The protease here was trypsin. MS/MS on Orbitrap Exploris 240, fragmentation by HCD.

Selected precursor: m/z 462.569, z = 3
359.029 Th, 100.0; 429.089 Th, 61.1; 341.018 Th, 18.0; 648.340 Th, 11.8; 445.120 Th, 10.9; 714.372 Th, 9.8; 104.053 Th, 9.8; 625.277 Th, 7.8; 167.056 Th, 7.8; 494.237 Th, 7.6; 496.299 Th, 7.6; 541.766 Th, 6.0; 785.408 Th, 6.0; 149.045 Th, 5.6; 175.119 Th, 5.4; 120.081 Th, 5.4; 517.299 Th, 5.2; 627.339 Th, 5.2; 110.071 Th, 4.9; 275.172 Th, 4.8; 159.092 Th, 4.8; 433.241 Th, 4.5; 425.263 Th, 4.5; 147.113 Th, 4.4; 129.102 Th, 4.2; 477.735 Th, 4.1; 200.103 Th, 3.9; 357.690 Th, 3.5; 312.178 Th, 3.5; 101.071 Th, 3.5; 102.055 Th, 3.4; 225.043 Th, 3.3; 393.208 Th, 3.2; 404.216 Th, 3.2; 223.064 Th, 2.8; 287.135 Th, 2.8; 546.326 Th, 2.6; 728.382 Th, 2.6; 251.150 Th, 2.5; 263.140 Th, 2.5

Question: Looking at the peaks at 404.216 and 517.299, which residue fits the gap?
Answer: The gap comes to 113.083. The residue that fits is leucine or isoleucine (L/I), residue mass 113.084.

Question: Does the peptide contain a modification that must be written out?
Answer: No modification to report.

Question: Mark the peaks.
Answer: 147.113: y1 | 275.172: y3 | 404.216: y4 | 517.299: y5 | 648.340: y6 | 251.150: b2 | 494.237: b4 | 625.277: b5 | 129.102: y1-H2O | 101.071: imm. Q | 102.055: imm. E | 104.053: imm. M | 110.071: imm. H

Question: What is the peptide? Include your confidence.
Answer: IHDQMIMLEGAK (0.99)

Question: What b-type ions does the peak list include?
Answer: b2, b4 and b5.

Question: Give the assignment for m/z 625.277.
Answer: m/z 625.277, ion b5, the first 5 residues (IHDQM), charge 1+.

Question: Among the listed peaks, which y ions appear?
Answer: y1, y3, y4, y5 and y6.